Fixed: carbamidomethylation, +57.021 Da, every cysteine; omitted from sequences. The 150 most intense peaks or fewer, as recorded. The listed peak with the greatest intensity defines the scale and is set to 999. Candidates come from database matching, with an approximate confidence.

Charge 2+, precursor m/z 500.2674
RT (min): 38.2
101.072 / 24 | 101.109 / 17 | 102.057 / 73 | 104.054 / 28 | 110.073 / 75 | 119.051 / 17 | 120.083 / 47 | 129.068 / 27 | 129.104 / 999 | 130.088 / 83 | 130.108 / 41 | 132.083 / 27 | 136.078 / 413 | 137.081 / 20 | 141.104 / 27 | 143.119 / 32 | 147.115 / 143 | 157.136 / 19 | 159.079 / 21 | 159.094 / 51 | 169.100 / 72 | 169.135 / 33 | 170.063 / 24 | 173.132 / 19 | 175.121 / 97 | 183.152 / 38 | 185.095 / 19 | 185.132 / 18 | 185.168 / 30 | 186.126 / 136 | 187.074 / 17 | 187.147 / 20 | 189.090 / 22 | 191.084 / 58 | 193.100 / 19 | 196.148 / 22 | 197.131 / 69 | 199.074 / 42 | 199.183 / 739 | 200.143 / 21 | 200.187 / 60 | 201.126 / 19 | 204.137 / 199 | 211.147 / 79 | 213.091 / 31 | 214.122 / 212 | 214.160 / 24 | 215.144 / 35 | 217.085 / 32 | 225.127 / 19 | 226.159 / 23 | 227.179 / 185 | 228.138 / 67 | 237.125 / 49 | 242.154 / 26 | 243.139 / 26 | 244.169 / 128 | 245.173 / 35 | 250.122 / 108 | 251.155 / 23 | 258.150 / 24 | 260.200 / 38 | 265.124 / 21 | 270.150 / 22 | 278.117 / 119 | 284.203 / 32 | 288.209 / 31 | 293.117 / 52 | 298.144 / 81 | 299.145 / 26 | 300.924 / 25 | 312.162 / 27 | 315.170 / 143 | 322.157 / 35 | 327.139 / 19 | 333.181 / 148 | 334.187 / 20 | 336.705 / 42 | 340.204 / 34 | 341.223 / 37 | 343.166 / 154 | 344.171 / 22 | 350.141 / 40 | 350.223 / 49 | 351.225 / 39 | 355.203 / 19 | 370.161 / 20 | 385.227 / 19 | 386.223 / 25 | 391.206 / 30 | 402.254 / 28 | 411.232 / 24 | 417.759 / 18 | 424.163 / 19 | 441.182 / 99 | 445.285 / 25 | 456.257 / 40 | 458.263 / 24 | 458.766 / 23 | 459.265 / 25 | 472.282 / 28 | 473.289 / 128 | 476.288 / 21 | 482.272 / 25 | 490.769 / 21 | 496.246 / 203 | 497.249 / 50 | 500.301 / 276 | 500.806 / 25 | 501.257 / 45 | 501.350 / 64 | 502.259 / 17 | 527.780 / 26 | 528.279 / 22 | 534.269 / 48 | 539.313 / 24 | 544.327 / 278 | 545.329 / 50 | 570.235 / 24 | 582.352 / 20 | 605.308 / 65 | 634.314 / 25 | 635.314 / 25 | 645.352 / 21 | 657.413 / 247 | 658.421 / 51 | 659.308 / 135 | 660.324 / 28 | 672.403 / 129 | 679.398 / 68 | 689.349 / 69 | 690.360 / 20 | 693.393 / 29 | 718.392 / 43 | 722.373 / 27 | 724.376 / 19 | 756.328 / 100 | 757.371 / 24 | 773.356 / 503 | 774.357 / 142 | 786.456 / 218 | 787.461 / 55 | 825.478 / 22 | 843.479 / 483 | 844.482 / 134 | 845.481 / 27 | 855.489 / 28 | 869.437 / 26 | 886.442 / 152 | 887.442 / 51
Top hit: LLNYYEGK
Assignment confidence: 99%
Matched intensity: 44%
Bonds covered: 7 of 7
Measured neutral mass: 998.520 Da
Stretches of unproven order: none
Annotated peaks: immonium K (101.11), immonium E (102.06), y(1)-H2O+ (129.10), y(1)-NH3+ (130.09), y(1)-H2O+ M+1 (130.11), immonium Y (136.08), immonium Y M+1 (137.08), y(1)+ (147.12), y(2)-H2O+ (186.13), a(2)+ (199.18), a(2)+ M+1 (200.19), y(2)+ (204.14), b(2)+ (227.18), y(3)-H2O+ (315.17), y(3)+ (333.18), y(3)+ M+1 (334.19), b(3)+ (341.22), internal-YEG (350.14), internal-LNY (391.21), internal-NYY (441.18), y(4)+ (496.25), y(4)+ M+1 (497.25), y(5)+ (659.31), y(6)-NH3+ (756.33), y(6)+ (773.36), y(6)+ M+1 (774.36), y(7)+ (886.44), y(7)+ M+1 (887.44)

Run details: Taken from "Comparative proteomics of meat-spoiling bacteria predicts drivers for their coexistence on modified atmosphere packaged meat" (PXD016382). Digested with trypsin. Instrument: Q Exactive HF-X, HCD.